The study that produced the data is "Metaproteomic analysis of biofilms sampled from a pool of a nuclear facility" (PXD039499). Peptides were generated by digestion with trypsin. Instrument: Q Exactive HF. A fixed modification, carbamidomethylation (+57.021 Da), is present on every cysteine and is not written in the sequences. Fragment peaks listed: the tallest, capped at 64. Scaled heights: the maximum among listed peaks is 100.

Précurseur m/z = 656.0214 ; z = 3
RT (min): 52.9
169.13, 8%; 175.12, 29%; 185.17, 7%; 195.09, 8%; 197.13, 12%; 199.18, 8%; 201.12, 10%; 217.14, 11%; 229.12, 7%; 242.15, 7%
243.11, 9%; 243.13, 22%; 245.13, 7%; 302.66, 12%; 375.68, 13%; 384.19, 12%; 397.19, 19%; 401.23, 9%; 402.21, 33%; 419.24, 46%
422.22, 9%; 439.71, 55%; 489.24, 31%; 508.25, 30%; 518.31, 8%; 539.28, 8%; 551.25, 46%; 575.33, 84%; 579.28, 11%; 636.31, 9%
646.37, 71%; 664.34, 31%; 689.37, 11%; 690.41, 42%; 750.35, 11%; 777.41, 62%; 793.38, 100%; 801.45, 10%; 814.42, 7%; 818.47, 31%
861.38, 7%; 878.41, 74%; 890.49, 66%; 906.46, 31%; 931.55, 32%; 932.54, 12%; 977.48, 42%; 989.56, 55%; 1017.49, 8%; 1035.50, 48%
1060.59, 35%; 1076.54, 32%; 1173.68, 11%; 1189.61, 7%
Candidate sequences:
#1 HGIAEAGNQVVLMAGVPFR (strong, 90%)
PTMs: none
Formula: C87H140N26O24S
Theoretical neutral mass: 1965.0255 Da
Intensity explained: 63%
Cleavages seen: 14 of 18
Observed mass: 1965.042 Da
Assignments: {"internal VP-CO": 169.13, "y1": 175.12, "b2": 195.09, "internal VP": 197.13, "internal LM-CO": 217.14, "internal GIA": 242.15, "internal NQ": 243.11, "internal LM": 245.13, "b8^2+": 375.68, "y3-H2O": 401.23, "y3-NH3": 402.21, "y3": 419.24, "b9^2+": 439.71, "b10^2+": 489.24, "b5": 508.25, "y4": 518.31, "y5": 575.33, "b6": 579.28, "b7": 636.31, "y6": 646.37, "b8": 750.35, "y7": 777.41, "b17-NH3^2+": 814.42, "b9-NH3": 861.38, "b9": 878.41, "y8": 890.49, "y18-NH3^2+": 906.46, "b10": 977.48, "y9": 989.56, "b11": 1076.54, "b12": 1189.61}